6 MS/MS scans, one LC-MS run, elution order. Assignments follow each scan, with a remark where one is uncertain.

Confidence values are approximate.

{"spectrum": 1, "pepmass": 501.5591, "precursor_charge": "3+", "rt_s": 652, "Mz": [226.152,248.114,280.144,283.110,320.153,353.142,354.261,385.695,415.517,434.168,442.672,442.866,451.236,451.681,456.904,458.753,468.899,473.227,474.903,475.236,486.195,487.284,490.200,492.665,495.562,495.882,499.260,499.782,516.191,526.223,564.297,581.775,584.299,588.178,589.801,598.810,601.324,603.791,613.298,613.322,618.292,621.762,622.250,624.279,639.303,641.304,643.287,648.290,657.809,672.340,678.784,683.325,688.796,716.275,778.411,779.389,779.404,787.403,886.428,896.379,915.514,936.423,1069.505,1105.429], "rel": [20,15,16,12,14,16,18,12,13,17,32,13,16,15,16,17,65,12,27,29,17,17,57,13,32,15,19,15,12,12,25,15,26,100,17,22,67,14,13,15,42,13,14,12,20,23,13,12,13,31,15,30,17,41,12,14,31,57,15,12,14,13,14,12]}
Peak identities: 487.284 = y4; 601.324 = y5; 787.403 = y6; 915.514 = y7; 564.297 = y9^2+; 683.325 = y11^2+; 588.178 = b5; 716.275 = b6; 451.681 = b7^2+; 678.784 = b11^2+; 226.152 = y2-H2O; 584.299 = y5-NH3; 385.695 = y6-NH3^2+; 598.810 = y10-H3PO4^2+; 490.200 = b5-H3PO4; 618.292 = b6-H3PO4; 442.672 = b7-H2O^2+; 621.762 = b10-NH3^2+; 468.899 = precursor-H3PO4^3+; 495.562 = precursor-H2O^3+; 495.882 = precursor-NH3^3+; 641.304 = internal-PDKWN
Possible identities:
  HAS(ph)PDKWNDKPK: 99%
Modifications: phosphorylation on S3; Monoisotopic mass: 1501.6715 Da; Matched intensity: 53%; Backbone bonds with an ion: 7 of 11; Precursor neutral mass: 1501.655 Da

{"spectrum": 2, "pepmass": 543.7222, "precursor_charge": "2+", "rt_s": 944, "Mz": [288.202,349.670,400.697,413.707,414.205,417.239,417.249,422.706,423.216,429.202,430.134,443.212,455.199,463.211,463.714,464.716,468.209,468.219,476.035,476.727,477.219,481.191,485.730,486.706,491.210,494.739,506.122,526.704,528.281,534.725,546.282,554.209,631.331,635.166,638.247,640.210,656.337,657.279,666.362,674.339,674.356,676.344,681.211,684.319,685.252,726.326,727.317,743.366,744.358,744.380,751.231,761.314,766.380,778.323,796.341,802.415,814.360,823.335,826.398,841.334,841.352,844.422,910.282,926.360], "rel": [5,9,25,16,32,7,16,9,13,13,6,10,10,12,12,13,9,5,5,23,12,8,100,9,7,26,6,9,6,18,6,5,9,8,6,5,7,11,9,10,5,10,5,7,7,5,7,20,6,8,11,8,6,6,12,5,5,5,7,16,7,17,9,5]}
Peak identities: 288.202 = y2; 417.249 = y3; 546.282 = y4; 674.339 = y5; 841.352 = y6; 528.281 = y4-H2O; 656.337 = y5-H2O; 743.366 = y6-H3PO4; 823.335 = y6-H2O; 844.422 = y7-H3PO4; 422.706 = y7-H3PO4^2+; 491.210 = y8-H2O^2+; 814.360 = b8-H3PO4; 494.739 = precursor-H3PO4^2+; 534.725 = precursor-H2O^2+
Possible identities:
  SGTS(ph)QEELR: 98%
Modifications: phosphorylation on S4; Monoisotopic mass: 1085.4390 Da; Matched intensity: 23%; Backbone bonds with an ion: 5 of 8; Precursor neutral mass: 1085.430 Da

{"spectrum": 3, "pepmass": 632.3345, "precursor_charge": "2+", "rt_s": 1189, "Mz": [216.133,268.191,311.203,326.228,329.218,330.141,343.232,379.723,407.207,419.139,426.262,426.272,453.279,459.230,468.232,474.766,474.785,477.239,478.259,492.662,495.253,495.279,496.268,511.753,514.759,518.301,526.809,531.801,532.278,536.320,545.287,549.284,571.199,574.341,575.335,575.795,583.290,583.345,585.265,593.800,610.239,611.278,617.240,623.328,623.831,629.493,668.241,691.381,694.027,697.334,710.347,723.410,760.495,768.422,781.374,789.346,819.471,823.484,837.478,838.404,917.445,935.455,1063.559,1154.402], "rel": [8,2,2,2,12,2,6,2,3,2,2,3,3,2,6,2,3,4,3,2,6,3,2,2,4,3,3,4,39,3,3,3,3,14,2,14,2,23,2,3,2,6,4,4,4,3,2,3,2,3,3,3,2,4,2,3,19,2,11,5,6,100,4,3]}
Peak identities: 343.232 = y3; 611.278 = y5; 710.347 = y6; 781.374 = y7; 838.404 = y8; 935.455 = y9; 468.232 = y9^2+; 1063.559 = y10; 532.278 = y10^2+; 575.795 = y11^2+; 329.218 = b3; 426.272 = b4; 837.478 = y9-H3PO4; 917.445 = y9-H2O; 459.230 = y9-H2O^2+; 526.809 = y11-H3PO4^2+; 311.203 = b3-H2O; 536.320 = b6-H2O; 723.410 = b8-NH3; 583.345 = precursor-H3PO4^2+; 623.328 = precursor-H2O^2+; 623.831 = precursor-NH3^2+; 216.133 = internal-SK
Possible identities:
  ISKPGAVST(ph)PVK: 50%
  ISKPGAVS(ph)TPVK: 45%
The doubt is over which residue is modified.
Precursor neutral mass: 1262.654 Da

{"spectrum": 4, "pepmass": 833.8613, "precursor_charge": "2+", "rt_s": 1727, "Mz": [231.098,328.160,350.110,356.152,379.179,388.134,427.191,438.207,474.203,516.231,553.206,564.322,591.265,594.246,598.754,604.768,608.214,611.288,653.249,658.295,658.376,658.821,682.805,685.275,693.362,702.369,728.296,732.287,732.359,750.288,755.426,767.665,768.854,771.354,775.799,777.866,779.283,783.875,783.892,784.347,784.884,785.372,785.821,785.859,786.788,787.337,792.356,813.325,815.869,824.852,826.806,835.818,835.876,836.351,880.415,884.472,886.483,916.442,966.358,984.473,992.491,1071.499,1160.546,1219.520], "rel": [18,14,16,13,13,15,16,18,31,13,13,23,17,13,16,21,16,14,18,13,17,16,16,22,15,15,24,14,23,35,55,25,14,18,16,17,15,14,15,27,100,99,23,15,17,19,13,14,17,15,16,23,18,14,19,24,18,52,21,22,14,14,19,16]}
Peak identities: 658.376 = y6; 755.426 = y7; 884.472 = y8; 356.152 = b4-H3PO4; 427.191 = b5-H3PO4; 685.275 = b7-H3PO4; 784.884 = precursor-H3PO4^2+; 824.852 = precursor-H2O^2+
Possible identities:
  S(ph)ASQAEEEPSVEPVK: 65%
  SAS(ph)QAEEEPSVEPVK: 25%
The doubt is over which residue is modified.
Precursor neutral mass: 1665.708 Da

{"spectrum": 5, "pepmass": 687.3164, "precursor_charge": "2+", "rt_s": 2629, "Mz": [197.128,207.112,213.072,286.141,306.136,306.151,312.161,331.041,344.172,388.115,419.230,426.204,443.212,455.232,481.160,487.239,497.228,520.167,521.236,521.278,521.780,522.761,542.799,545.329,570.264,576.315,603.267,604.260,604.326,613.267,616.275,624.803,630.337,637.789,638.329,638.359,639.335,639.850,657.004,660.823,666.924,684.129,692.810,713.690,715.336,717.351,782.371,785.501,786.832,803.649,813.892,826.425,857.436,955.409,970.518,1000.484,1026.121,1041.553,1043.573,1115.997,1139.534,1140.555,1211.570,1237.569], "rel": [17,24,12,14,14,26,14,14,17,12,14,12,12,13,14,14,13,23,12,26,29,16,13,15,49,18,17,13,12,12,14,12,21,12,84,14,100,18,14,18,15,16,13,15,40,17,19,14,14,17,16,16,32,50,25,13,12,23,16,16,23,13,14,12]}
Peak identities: 545.329 = y5; 955.409 = y8; 1139.534 = y10; 570.264 = y10^2+; 306.151 = b3; 419.230 = b4; 857.436 = y8-H3PO4; 970.518 = y9-H3PO4; 1041.553 = y10-H3PO4; 521.278 = y10-H3PO4^2+; 603.267 = b6-H3PO4; 207.112 = a2; 638.329 = precursor-H3PO4^2+; 286.141 = internal-GLD; 521.780 = y10-H3PO4^2+ isotope
Possible identities:
  YAALS(ph)DQGLDIK: 90%
Modifications: phosphorylation on S5; Monoisotopic mass: 1372.6276 Da; Matched intensity: 35%; Backbone bonds with an ion: 4 of 11; Precursor neutral mass: 1372.618 Da

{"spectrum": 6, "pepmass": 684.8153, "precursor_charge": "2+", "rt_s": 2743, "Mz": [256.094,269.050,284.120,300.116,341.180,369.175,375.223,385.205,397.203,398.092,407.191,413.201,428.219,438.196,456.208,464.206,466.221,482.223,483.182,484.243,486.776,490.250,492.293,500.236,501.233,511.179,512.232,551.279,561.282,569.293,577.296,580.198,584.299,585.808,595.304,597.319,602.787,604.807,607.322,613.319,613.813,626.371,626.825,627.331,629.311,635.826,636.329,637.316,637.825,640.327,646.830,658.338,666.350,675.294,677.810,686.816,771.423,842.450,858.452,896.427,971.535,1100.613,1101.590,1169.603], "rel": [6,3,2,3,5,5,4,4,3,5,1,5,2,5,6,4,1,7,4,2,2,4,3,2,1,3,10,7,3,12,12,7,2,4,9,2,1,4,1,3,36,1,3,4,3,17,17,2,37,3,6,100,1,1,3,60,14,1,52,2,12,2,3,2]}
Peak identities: 375.223 = y3; 490.250 = y4; 561.282 = y5; 658.338 = y6; 771.423 = y7; 858.452 = y8; 971.535 = y9; 269.050 = b2; 398.092 = b3; 511.179 = b4; 640.327 = y6-H2O; 1169.603 = y11-H3PO4; 300.116 = b3-H3PO4; 413.201 = b4-H3PO4; 500.236 = b5-H3PO4; 580.198 = b5-H2O; 613.319 = b6-H3PO4; 896.427 = b9-H3PO4; 483.182 = a4; 635.826 = precursor-H3PO4^2+; 284.120 = internal-PAD; 397.203 = internal-IPAD; 512.232 = internal-PADLD; 636.329 = precursor-H3PO4^2+ isotope
Possible identities:
  TS(ph)EISIPADLDK: 75%
  T(ph)SEISIPADLDK: 25%
The doubt is over which residue is modified.
Precursor neutral mass: 1367.616 Da

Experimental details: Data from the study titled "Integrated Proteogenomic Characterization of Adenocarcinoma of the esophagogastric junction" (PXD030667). The analysed material came from Homo sapiens. The proteins underwent trypsin digestion. Spectrometer: autoflex.